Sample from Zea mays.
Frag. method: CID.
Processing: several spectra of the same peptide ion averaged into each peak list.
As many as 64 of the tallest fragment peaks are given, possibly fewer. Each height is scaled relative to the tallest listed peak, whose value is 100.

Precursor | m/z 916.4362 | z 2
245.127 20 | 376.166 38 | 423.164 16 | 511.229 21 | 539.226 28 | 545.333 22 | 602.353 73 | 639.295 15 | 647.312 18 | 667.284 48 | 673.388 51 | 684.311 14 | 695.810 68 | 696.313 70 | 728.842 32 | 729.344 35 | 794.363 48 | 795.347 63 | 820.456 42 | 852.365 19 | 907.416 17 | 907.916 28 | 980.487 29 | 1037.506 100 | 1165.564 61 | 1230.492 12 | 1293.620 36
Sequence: LMMYQQGC(+57.02)FAGGTVLR (confident, 99%)
Modifications: carbamidomethylation on C8; Elemental formula: C79H126N22O22S3; Explained intensity: 85%; Backbone bonds with an ion: 10 of 15
Annotation:
245.127 20 b2 | 376.166 38 b3 | 423.164 16 internal MYQ | 511.229 21 a4 | 539.226 28 b4 | 545.333 22 y5 | 602.353 73 y6 | 639.295 15 a5 | 647.312 18 y12 2+ | 667.284 48 b5 | 673.388 51 y7 | 684.311 14 unknown | 695.810 68 unknown | 696.313 70 unknown | 728.842 32 y13 2+ | 729.344 35 y13 2+ isotope | 794.363 48 y14 2+ | 795.347 63 b6 | 820.456 42 y8 | 852.365 19 b7 | 907.416 17 parent-H2O 2+ | 907.916 28 parent-NH3 2+ | 980.487 29 y9 | 1037.506 100 y10 | 1165.564 61 y11 | 1230.492 12 b10 | 1293.620 36 y12